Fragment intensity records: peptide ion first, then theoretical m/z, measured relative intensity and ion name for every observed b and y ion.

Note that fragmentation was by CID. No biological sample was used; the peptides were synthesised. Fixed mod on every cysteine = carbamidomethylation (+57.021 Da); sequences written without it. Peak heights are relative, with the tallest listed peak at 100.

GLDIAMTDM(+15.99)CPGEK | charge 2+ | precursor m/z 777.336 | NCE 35
```
mz[276.1554] = 2 y2
mz[286.1397] = 12 b3
mz[333.1768] = 2 y3
mz[399.2238] = 9 b4
mz[426.6649] = 1 y7(2+)
mz[430.2296] = 45 y4
mz[470.2609] = 29 b5
mz[542.7090] = 3 y9(2+)
mz[578.2276] = 5 y10(2+)
mz[590.2603] = 25 y5
mz[601.3014] = 27 b6
mz[634.7696] = 15 y11(2+)
mz[692.2831] = 8 y12(2+)
mz[702.3491] = 19 b7
mz[737.2957] = 26 y6
mz[748.8251] = 8 y13(2+)
mz[817.3760] = 8 b8
mz[852.3226] = 55 y7
mz[953.3703] = 100 y8
mz[964.4114] = 14 b9
mz[1084.4108] = 92 y9
mz[1124.4421] = 36 b10
mz[1155.4479] = 63 y10
mz[1221.4949] = 2 b11
mz[1268.5320] = 3 y11
mz[1278.5164] = 3 b12
mz[1383.5590] = 2 y12
mz[1407.5590] = 19 b13
```

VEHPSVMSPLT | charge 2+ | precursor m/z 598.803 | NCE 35
```
mz[233.1496] = 1 y2
mz[330.2024] = 24 y3
mz[366.1772] = 4 b3
mz[417.2344] = 8 y4
mz[482.7315] = 27 b9(2+)
mz[539.2735] = 100 b10(2+)
mz[548.2748] = 5 y5
mz[550.2620] = 2 b5
mz[649.3304] = 4 b6
mz[780.3709] = 16 b7
mz[831.4280] = 4 y8
mz[867.4029] = 42 b8
mz[1077.5398] = 10 b10
```

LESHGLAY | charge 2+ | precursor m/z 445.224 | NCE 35
```
mz[182.0812] = 71 y1
mz[243.1339] = 11 b2
mz[253.1183] = 25 y2
mz[354.6874] = 7 b7(2+)
mz[423.2238] = 6 y4
mz[467.2249] = 3 b4
mz[524.2463] = 1 b5
mz[637.3304] = 36 b6
mz[647.3148] = 30 y6
mz[708.3675] = 100 b7
mz[776.3574] = 4 y7
```

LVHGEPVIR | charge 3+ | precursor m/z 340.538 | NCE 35
```
mz[144.6051] = 2 y2(2+)
mz[175.1190] = 5 y1
mz[213.1598] = 2 b2
mz[242.6657] = 88 y4(2+)
mz[268.6450] = 30 b5(2+)
mz[288.2030] = 100 y2
mz[317.1714] = 47 b6(2+)
mz[350.2187] = 3 b3
mz[366.7056] = 28 b7(2+)
mz[387.2714] = 18 y3
mz[404.2272] = 13 y7(2+)
mz[407.2401] = 1 b4
mz[423.2476] = 7 b8(2+)
mz[453.7614] = 28 y8(2+)
mz[484.3242] = 30 y4
mz[536.2827] = 29 b5
mz[633.3355] = 9 b6
```

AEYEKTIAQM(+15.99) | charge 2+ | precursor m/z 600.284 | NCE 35
```
mz[201.0870] = 12 b2
mz[294.1118] = 28 y2
mz[354.1915] = 2 y6(2+)
mz[364.1503] = 12 b3
mz[365.1489] = 57 y3
mz[478.2330] = 13 y4
mz[493.1929] = 22 b4
mz[500.2444] = 100 y8(2+)
mz[517.7613] = 8 b9(2+)
mz[564.7657] = 20 y9(2+)
mz[579.2807] = 37 y5
mz[621.2878] = 15 b5
mz[707.3756] = 32 y6
mz[722.3356] = 8 b6
mz[835.4196] = 58 b7
mz[836.4182] = 37 y7
mz[906.4567] = 55 b8
mz[999.4816] = 52 y8
mz[1034.5153] = 50 b9
```

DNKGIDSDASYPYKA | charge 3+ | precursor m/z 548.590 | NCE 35
```
mz[218.1499] = 3 y2
mz[239.6366] = 9 y4(2+)
mz[321.1683] = 11 y5(2+)
mz[322.1559] = 2 b6(2+)
mz[358.1721] = 4 b3
mz[364.6843] = 3 y6(2+)
mz[365.6719] = 1 b7(2+)
mz[381.2133] = 3 y3
mz[400.2029] = 4 y7(2+)
mz[415.1936] = 1 b4
mz[423.1854] = 11 b8(2+)
mz[457.7163] = 3 y8(2+)
mz[458.7040] = 24 b9(2+)
mz[478.2660] = 100 y4
mz[501.2324] = 3 y9(2+)
mz[502.2200] = 18 b10(2+)
mz[528.2776] = 5 b5
mz[583.7516] = 12 b11(2+)
mz[632.2780] = 3 b12(2+)
mz[641.3293] = 29 y5
mz[643.3046] = 6 b6
mz[643.7986] = 2 y12(2+)
mz[713.8097] = 8 b13(2+)
mz[728.3614] = 31 y6
mz[730.3366] = 5 b7
mz[777.8572] = 10 b14(2+)
mz[799.3985] = 6 y7
mz[845.3635] = 7 b8
mz[916.4007] = 7 b9
mz[1003.4327] = 9 b10
mz[1166.4960] = 4 b11
```

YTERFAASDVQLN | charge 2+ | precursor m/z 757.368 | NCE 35
```
mz[246.1448] = 5 y2
mz[374.2034] = 7 y3
mz[473.2718] = 4 y4
mz[521.2354] = 2 b9(2+)
mz[550.2620] = 4 b4
mz[560.7909] = 2 y10(2+)
mz[570.7697] = 4 b10(2+)
mz[588.2988] = 4 y5
mz[625.3122] = 6 y11(2+)
mz[634.7990] = 31 b11(2+)
mz[675.3308] = 18 y6
mz[691.3409] = 100 b12(2+)
mz[697.3304] = 10 b5
mz[746.3679] = 8 y7
mz[768.3675] = 15 b6
mz[817.4050] = 3 y8
mz[839.4046] = 23 b7
mz[926.4366] = 13 b8
mz[964.4734] = 3 y9
mz[1041.4636] = 10 b9
mz[1120.5746] = 1 y10
mz[1140.5320] = 26 b10
mz[1268.5906] = 25 b11
mz[1381.6747] = 3 b12
```

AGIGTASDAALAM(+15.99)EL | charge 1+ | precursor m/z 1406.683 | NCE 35
```
mz[408.1799] = 2 y3
mz[471.2562] = 1 b6
mz[479.2170] = 3 y4
mz[592.3011] = 6 y5
mz[663.3382] = 11 y6
mz[673.3151] = 8 b8
mz[734.3753] = 19 y7
mz[744.3522] = 11 b9
mz[815.3893] = 38 b10
mz[849.4022] = 7 y8
mz[928.4734] = 59 b11
mz[936.4343] = 22 y9
mz[999.5106] = 55 b12
mz[1007.4714] = 6 y10
mz[1108.5190] = 3 y11
mz[1146.5459] = 41 b13
mz[1165.5405] = 27 y12
mz[1275.5885] = 100 b14
mz[1278.6246] = 15 y13
mz[1335.6461] = 4 y14
```

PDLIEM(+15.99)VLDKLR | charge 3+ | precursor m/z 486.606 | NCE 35
```
mz[175.1190] = 2 y1
mz[208.6526] = 3 y3(2+)
mz[213.0870] = 18 b2
mz[266.1661] = 2 y4(2+)
mz[288.2030] = 4 y2
mz[322.7081] = 4 y5(2+)
mz[326.1711] = 11 b3
mz[372.2423] = 2 y6(2+)
mz[416.2980] = 10 y3
mz[439.2551] = 4 b4
mz[445.7600] = 10 y7(2+)
mz[510.2813] = 26 y8(2+)
mz[531.3250] = 13 y4
mz[566.8234] = 44 y9(2+)
mz[568.2977] = 4 b5
mz[623.3654] = 100 y10(2+)
mz[644.4090] = 10 y5
mz[680.8788] = 44 y11(2+)
mz[715.3331] = 6 b6
mz[743.4774] = 3 y6
mz[814.4015] = 5 b7
mz[890.5128] = 1 y7
mz[1019.5554] = 1 y8
mz[1042.5126] = 2 b9
```

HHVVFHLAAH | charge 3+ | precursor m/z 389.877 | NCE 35
```
mz[138.0662] = 5 b2(2+)
mz[156.0768] = 52 y1
mz[227.1139] = 11 y2
mz[237.1346] = 8 b4(2+)
mz[275.1251] = 61 b2
mz[298.1510] = 43 y3
mz[310.6688] = 8 b5(2+)
mz[348.1848] = 26 y6(2+)
mz[374.1935] = 48 b3
mz[379.1983] = 52 b6(2+)
mz[397.7190] = 5 y7(2+)
mz[411.2350] = 46 y4
mz[435.7403] = 26 b7(2+)
mz[447.2532] = 51 y8(2+)
mz[471.2589] = 23 b8(2+)
mz[473.2619] = 33 b4
mz[506.7774] = 57 b9(2+)
mz[515.7827] = 100 y9(2+)
mz[548.2939] = 18 y5
mz[620.3303] = 26 b5
mz[695.3624] = 10 y6
mz[757.3893] = 3 b6
mz[794.4308] = 7 y7
```

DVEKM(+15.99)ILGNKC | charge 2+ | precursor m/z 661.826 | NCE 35
```
mz[215.1026] = 7 b2
mz[307.1435] = 27 y2
mz[344.1452] = 13 b3
mz[421.1864] = 13 y3
mz[472.2402] = 13 b4
mz[478.2079] = 100 y4
mz[490.2568] = 33 y8(2+)
mz[554.7781] = 53 y9(2+)
mz[572.8052] = 40 b10(2+)
mz[591.2919] = 73 y5
mz[604.3123] = 67 y10(2+)
mz[619.2756] = 20 b5
mz[704.3760] = 47 y6
mz[732.3597] = 40 b6
mz[845.4437] = 87 b7
mz[851.4114] = 60 y7
mz[902.4652] = 27 b8
mz[979.5063] = 20 y8
mz[1016.5081] = 20 b9
mz[1108.5490] = 20 y9
mz[1144.6030] = 40 b10
```

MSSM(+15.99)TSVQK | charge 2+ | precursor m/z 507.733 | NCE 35
```
mz[147.1128] = 9 y1
mz[219.0798] = 26 b2
mz[275.1714] = 17 y2
mz[306.1118] = 3 b3
mz[355.1811] = 6 y6(2+)
mz[374.2398] = 17 y3
mz[398.6971] = 51 y7(2+)
mz[442.2131] = 29 y8(2+)
mz[453.1472] = 17 b4
mz[461.2718] = 29 y4
mz[554.1949] = 11 b5
mz[562.3195] = 37 y5
mz[641.2269] = 9 b6
mz[709.3549] = 17 y6
mz[740.2953] = 11 b7
mz[796.3869] = 100 y7
mz[868.3539] = 23 b8
mz[883.4189] = 66 y8
```

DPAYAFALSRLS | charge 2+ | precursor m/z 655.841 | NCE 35
```
mz[219.1339] = 3 y2
mz[284.1241] = 3 b3
mz[375.2350] = 9 y3
mz[447.1874] = 5 b4
mz[462.2671] = 10 y4
mz[518.2245] = 10 b5
mz[546.7773] = 100 b10(2+)
mz[575.3511] = 11 y5
mz[598.3271] = 5 y11(2+)
mz[603.3193] = 64 b11(2+)
mz[646.3882] = 26 y6
mz[665.2930] = 4 b6
mz[736.3301] = 7 b7
mz[793.4567] = 11 y7
mz[849.4141] = 11 b8
mz[864.4938] = 12 y8
mz[936.4462] = 9 b9
mz[1027.5571] = 2 y9
mz[1092.5472] = 36 b10
```